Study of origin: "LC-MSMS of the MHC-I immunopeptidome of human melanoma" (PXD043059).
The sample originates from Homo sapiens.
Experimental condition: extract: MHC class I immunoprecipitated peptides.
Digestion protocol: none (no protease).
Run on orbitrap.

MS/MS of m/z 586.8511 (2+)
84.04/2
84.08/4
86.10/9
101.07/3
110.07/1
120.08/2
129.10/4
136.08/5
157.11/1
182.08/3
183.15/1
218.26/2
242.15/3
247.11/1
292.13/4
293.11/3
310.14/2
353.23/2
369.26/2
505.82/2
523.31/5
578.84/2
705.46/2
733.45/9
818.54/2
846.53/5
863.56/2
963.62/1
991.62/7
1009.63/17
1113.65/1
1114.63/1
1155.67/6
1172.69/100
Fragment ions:
mz,ion
182.08,y1
310.14,y2
863.56,b7
991.62,b8
292.13,y2-H2O
293.11,y2-NH3
523.31,b4-NH3
733.45,b6-NH3
846.53,b7-NH3
963.62,a8
1172.69,p
84.04,Imm-Q-NH3
86.10,Imm-L/I
101.07,Imm-Q
136.08,Imm-Y
Sequence: RVRQPILQY [fairly confident, 90%]
Share of listed intensity explained: 74%; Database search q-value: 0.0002; Neutral mass: 1171.688 Da; Stretches of unproven order: R1-L7